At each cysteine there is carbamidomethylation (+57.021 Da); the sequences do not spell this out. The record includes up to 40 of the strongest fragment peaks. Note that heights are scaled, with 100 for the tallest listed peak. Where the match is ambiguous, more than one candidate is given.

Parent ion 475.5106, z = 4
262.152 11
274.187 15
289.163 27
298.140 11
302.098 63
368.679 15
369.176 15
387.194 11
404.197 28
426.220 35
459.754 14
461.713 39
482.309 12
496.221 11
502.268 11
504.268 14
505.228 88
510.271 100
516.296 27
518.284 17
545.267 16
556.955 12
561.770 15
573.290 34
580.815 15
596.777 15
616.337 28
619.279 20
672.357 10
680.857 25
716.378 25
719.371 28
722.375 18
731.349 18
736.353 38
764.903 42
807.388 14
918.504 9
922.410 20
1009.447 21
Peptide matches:
1. VLGTPAEAELAKTEEGRK	fairly high
Chemical formula: C81H139N23O29
Mass error: +1.3 ppm
Bond coverage: 8 of 17
Observed mass: 1898.013 Da
Fragment matches: {"298.140": "int. PAE", "369.176": "int. PAEA", "459.754": "y8++", "510.271": "y14+++", "516.296": "y9++", "580.815": "y10++", "616.337": "y11++", "680.857": "y12++", "716.378": "y13++", "719.371": "y6", "764.903": "y14++", "918.504": "y8"}

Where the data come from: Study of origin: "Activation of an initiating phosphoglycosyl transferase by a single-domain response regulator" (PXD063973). Material from Myxococcus xanthus DK 1622 was analysed. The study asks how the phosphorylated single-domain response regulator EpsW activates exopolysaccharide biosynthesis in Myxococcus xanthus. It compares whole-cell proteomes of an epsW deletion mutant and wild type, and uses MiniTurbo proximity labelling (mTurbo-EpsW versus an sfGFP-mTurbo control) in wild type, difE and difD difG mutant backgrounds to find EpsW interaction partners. The sample: strain: DK1622 background; material: cells. Protein digestion was performed with trypsin. Precursors were fragmented using HCD; instrument: Orbitrap Exploris 480.